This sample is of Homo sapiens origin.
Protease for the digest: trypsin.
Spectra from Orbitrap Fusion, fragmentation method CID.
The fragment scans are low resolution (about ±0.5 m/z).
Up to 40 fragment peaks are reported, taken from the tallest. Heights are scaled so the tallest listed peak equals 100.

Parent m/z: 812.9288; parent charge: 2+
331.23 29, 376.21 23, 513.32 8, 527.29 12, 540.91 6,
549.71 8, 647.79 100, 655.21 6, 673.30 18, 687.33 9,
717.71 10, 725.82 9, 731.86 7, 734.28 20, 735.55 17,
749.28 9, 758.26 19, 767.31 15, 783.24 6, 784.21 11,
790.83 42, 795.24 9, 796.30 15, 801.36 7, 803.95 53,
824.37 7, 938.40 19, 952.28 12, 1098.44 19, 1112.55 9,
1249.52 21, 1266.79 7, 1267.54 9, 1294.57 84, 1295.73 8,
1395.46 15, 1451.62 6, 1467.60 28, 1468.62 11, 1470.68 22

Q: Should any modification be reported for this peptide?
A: Affirmative: a TMT 6/10/11-plex tag on the N-terminus, carbamidomethylation on C4, carbamidomethylation on C7 and a TMT 6/10/11-plex tag on K9.

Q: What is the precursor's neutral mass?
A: 1623.843 Da, from (m/z − 1.00728) × 2.

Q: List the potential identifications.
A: (tmt)-TPVC(cam)HQC(cam)HK(tmt)
Confidence: 0.99
Also possible: -

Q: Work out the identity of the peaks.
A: b1 (331.23); y1 (376.21); y2 (513.32); b3 (527.29); y6++ (549.71); y8++ (647.79); y3-H2O (655.21); y3 (673.30); b4 (687.33); y4-H2O (783.24); y4 (801.36); parent-H2O++ (803.95); b5 (824.37); y5 (938.40); b6 (952.28); y6 (1098.44); b7 (1112.55); b8 (1249.52); y8 (1294.57); y8 isotope (1295.73)